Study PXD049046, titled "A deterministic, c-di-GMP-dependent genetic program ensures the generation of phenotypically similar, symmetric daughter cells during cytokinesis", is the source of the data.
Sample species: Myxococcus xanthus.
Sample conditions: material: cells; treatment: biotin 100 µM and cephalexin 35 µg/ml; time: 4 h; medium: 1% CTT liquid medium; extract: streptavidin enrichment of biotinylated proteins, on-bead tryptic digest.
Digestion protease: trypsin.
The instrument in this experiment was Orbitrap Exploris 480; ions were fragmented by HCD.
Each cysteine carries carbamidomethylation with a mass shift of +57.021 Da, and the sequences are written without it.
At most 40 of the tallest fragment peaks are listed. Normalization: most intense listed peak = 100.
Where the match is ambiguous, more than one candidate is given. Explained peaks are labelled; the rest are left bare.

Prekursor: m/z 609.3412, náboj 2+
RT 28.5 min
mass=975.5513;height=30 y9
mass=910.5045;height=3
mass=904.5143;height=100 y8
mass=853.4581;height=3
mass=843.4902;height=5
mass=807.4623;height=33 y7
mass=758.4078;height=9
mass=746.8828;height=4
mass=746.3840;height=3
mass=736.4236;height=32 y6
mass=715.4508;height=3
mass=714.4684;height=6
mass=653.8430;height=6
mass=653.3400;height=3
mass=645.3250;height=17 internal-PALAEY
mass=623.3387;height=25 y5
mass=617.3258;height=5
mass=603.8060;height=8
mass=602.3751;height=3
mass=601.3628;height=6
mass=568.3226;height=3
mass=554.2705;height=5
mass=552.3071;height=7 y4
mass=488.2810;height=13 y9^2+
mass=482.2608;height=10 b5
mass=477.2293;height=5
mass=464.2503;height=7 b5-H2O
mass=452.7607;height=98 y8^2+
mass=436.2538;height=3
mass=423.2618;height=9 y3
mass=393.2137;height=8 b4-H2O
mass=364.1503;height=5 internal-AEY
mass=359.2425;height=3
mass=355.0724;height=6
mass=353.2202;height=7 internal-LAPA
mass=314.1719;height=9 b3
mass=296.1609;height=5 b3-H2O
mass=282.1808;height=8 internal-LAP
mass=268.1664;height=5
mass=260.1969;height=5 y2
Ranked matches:
- ELAPALAEYIK (prob. 0.99)
Chemical formula: C57H92N12O17
Error: -2.0 ppm
Intensity explained: 82%
Backbone bonds with an ion: 8 of 10
Protein: 1,4-alpha-glucan branching enzyme GlgB (glgB, Q1D654)
Protein positions: 276-286
Measured neutral mass: 1216.668 Da